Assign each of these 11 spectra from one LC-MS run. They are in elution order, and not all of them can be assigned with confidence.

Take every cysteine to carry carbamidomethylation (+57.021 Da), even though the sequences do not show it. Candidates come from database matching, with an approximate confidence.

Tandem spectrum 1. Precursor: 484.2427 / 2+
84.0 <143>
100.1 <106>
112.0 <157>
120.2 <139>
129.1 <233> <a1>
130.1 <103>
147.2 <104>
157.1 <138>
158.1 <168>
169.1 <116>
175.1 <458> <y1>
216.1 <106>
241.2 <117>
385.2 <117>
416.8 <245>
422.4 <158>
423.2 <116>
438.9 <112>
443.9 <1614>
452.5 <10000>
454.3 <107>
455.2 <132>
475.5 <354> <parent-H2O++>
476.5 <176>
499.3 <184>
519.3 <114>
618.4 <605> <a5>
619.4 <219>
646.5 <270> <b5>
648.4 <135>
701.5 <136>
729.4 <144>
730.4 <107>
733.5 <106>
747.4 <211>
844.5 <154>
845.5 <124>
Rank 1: RVENFM(+15.99)R (confidence 0.60)

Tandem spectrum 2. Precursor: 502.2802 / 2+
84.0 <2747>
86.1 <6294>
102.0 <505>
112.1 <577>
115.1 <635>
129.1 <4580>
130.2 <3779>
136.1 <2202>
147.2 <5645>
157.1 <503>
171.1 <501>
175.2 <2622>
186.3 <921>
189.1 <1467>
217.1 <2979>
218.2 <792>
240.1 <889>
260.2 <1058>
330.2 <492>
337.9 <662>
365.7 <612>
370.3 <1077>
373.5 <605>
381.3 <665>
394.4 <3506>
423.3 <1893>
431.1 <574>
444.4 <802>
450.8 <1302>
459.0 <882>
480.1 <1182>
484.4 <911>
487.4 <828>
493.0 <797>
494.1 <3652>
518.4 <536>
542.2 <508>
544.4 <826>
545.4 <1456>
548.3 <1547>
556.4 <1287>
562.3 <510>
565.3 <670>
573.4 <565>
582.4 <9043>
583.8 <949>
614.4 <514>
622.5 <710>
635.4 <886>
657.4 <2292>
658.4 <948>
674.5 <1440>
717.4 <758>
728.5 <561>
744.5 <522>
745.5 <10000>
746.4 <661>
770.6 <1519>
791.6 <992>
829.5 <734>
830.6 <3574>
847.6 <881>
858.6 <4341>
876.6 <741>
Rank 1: none found

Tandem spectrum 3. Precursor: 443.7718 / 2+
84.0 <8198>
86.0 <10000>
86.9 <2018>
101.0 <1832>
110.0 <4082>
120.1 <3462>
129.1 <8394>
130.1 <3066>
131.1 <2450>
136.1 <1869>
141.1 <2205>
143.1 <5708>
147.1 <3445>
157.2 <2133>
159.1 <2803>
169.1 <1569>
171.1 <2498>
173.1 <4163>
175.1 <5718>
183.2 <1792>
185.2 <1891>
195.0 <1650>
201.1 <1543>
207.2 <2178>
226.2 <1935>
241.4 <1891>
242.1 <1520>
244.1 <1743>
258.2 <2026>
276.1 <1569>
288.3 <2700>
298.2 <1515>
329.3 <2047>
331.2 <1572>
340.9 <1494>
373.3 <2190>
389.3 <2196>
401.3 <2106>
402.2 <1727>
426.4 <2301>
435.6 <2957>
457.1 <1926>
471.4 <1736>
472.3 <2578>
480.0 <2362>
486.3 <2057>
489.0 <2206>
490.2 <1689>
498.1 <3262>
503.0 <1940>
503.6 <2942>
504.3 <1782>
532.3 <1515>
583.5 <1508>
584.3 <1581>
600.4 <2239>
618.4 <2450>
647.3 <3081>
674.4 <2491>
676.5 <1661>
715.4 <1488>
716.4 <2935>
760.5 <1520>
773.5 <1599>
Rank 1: none found

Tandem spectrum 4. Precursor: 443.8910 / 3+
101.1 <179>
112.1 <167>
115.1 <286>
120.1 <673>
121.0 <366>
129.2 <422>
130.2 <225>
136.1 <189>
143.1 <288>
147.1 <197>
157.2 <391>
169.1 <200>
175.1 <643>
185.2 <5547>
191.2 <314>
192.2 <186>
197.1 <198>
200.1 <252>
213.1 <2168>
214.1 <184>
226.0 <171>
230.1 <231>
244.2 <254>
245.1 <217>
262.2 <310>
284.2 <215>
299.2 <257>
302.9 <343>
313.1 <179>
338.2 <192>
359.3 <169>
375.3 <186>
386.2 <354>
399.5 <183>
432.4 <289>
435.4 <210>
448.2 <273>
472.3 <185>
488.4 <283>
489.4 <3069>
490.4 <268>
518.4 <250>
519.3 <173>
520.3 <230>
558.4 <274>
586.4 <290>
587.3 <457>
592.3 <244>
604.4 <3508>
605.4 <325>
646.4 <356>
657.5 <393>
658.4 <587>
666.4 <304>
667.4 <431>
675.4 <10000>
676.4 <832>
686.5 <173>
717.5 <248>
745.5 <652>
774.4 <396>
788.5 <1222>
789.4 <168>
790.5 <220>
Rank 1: unassigned

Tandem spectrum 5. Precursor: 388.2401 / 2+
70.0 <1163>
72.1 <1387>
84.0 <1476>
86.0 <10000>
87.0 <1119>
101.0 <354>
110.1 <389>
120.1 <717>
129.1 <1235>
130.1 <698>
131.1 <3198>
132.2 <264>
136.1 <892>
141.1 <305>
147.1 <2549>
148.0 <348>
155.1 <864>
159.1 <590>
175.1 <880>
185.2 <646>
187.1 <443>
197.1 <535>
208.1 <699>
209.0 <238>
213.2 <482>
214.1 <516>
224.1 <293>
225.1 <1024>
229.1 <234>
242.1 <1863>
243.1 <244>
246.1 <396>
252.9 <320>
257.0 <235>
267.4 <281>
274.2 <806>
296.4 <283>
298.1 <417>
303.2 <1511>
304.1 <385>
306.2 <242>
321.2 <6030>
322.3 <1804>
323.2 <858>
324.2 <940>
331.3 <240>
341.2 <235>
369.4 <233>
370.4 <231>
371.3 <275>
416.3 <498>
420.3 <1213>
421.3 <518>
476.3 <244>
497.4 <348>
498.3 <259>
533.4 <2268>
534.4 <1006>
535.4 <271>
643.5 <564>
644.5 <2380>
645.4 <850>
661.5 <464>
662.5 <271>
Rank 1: unassigned

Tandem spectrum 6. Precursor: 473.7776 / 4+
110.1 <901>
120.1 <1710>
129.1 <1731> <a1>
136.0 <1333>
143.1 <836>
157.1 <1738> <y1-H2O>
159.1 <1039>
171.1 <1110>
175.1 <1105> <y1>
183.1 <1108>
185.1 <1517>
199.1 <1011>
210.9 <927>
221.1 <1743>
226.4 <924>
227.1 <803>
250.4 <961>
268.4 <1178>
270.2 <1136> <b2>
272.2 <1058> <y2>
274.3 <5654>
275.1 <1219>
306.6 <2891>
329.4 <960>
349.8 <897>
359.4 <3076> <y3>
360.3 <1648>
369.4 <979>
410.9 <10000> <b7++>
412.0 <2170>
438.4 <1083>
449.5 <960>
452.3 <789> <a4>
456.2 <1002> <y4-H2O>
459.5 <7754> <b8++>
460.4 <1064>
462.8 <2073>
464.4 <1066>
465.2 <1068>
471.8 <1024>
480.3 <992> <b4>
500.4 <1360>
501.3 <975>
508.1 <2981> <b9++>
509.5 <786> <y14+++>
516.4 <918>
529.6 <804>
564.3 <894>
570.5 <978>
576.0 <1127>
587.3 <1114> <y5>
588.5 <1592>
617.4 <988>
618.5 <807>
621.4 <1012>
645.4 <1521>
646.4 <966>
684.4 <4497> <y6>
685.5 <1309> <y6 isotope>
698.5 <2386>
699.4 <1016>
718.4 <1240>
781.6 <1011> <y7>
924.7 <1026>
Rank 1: RLPLSPRPPPPPLDSPR (confidence 0.98)

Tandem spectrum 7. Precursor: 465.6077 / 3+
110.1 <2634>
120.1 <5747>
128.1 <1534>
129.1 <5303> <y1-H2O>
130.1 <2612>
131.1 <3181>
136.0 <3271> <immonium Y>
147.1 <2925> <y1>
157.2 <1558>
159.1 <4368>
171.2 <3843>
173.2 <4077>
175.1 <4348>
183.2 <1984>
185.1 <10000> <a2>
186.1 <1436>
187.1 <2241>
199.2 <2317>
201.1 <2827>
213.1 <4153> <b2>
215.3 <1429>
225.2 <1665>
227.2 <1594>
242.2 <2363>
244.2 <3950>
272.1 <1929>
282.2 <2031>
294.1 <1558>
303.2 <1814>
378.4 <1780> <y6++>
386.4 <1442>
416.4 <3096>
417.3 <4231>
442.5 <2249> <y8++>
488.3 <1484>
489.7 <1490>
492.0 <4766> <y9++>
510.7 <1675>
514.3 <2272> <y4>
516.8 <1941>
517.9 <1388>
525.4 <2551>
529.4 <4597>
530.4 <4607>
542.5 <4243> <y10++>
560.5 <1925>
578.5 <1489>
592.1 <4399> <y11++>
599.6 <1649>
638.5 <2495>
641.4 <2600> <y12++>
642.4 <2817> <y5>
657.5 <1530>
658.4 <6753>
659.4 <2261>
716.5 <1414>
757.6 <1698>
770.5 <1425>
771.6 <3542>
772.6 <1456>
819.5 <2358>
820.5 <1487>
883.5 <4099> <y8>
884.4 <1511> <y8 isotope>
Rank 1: IVVTVGALKGM(+15.99)YK (confidence 0.99)

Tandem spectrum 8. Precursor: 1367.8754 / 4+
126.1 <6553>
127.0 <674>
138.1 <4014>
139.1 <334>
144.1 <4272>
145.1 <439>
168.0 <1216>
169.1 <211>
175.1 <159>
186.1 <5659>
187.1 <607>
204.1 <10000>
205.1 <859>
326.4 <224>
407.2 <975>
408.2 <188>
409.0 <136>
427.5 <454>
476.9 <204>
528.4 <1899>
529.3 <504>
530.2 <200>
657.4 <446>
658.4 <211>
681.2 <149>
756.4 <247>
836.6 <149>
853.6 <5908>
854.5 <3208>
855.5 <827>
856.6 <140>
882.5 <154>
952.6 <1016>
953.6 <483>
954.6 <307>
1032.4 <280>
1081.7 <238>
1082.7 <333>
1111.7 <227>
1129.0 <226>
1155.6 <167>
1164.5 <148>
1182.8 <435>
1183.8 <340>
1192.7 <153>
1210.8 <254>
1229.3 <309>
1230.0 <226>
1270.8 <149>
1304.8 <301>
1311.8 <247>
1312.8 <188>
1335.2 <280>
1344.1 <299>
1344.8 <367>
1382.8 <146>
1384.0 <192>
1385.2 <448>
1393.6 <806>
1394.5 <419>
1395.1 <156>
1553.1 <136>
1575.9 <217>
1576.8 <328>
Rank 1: no peptide assigned

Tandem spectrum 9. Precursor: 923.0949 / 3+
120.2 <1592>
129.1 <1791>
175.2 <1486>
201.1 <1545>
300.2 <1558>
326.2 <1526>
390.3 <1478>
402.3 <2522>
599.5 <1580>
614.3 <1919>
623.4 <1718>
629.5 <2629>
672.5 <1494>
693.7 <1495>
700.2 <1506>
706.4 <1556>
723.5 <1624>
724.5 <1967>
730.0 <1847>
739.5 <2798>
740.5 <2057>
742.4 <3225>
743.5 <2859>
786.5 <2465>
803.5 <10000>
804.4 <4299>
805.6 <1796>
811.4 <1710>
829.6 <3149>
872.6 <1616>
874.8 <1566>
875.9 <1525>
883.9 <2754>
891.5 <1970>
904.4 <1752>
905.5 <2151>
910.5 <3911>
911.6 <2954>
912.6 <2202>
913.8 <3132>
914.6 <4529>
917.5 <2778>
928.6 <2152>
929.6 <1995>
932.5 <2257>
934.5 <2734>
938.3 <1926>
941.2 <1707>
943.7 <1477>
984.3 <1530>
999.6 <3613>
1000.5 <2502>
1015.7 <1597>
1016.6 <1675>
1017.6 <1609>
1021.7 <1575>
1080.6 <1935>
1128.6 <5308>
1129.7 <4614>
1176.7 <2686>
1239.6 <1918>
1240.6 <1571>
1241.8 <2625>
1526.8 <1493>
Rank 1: none found

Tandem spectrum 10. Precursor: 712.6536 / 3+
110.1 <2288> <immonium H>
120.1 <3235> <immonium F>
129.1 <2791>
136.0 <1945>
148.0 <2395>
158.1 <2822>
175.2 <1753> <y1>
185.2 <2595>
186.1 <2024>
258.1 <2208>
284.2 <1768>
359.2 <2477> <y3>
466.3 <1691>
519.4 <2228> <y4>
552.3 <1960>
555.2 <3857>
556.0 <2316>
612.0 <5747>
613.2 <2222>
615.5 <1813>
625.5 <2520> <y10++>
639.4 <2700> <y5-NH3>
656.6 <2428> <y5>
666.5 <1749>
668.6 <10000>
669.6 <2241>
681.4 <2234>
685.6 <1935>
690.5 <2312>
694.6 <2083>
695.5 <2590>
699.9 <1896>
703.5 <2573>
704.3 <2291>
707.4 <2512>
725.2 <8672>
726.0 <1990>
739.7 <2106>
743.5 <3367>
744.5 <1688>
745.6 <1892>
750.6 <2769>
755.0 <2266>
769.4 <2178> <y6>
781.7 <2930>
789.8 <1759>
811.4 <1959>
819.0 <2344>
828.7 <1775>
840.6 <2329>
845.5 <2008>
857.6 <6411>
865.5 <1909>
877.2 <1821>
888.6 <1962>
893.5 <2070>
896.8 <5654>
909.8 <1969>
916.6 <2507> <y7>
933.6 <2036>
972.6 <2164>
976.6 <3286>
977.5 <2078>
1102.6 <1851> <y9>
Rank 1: NASDLQEEFGEFLHCPSR (confidence 0.90)

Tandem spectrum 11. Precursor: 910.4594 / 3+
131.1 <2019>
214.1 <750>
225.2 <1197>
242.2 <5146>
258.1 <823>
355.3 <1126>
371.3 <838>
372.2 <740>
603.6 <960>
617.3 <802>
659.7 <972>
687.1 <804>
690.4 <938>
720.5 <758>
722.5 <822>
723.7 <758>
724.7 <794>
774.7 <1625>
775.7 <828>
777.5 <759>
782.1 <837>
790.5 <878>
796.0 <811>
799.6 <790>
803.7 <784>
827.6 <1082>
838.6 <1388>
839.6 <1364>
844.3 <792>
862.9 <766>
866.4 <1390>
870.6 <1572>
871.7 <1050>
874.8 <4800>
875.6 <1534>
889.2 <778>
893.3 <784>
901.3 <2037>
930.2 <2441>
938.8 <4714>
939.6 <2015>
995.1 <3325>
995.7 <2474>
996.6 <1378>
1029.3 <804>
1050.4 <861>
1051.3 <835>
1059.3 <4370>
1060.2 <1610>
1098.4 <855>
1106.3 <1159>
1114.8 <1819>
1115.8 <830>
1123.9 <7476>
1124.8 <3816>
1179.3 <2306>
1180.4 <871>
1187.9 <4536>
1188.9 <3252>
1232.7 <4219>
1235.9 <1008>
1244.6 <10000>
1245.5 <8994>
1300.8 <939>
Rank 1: no peptide assigned

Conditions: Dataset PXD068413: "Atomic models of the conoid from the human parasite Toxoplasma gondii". Taxonomy: Toxoplasma gondii. Cleaved with trypsin. Measured on Orbitrap Eclipse. Fragment masses are of low resolution, good to about 0.5 m/z.